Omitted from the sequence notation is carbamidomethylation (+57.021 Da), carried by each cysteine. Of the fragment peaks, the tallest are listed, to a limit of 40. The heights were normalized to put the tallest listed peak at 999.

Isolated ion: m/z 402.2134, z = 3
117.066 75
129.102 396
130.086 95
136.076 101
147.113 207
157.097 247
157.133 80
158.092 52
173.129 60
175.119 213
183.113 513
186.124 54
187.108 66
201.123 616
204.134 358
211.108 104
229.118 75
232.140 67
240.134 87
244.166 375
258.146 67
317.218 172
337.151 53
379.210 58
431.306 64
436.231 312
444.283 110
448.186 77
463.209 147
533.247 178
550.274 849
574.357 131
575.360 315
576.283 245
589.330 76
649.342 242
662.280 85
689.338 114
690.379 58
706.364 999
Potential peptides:
#1 M[Oxidation]KGDVDVSLPK: 0.60
#2 VKGDM[Oxidation]DVSLPK: 0.25
The evidence is split between these peptides.
Identified fragments, taking the likeliest candidate:
129.102 → y1-H2O
130.086 → y1-NH3
147.113 → y1
244.166 → y2
444.283 → y4
448.186 → b4
662.280 → b6

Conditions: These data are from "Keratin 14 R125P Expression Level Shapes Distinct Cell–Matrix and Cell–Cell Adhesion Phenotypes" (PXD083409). The analysed material came from Homo sapiens. Sample details: material: integrin adhesion complexes from keratinocytes; time: 72 h culture; extract: DTBP-crosslinked integrin adhesion complex isolation, in-gel trypsin digestion. Digestion enzyme: trypsin. Measurements were performed with Q Exactive HF as the instrument.